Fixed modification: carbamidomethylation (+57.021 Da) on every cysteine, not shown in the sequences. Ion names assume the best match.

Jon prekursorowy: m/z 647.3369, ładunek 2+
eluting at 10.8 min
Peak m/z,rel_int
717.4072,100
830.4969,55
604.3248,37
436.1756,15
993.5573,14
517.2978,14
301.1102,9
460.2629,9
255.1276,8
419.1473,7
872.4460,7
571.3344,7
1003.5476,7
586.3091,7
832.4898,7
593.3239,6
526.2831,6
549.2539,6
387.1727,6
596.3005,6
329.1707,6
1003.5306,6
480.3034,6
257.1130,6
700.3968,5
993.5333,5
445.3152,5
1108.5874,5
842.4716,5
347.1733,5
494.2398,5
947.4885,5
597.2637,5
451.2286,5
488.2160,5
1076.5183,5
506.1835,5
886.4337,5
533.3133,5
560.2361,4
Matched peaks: 517.2978 y4 | 604.3248 y5 | 717.4072 y6 | 830.4969 y7 | 993.5573 y8 | 301.1102 b3 | 586.3091 y5-H2O | 700.3968 y6-NH3 | 560.2361 b5-NH3 | 872.4460 b8-H2O
Candidate: GENYILSLQEK
Reliability: 99%
Modifications: none | Molecular formula: C57H92N14O20 | Explained intensity: 58% | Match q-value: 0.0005 | Protein: Intraflagellar transport protein 140 homolog (Ift140, E9PY46) | Protein's organism: Mus musculus | Measured neutral mass: 1292.659 Da

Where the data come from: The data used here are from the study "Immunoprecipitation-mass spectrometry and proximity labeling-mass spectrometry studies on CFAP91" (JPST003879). In terms of species, the sample is from Mus musculus. The sample: method: nanoLC-MS/MS, timsTOF Pro. Proteins were subjected to digestion with trypsin.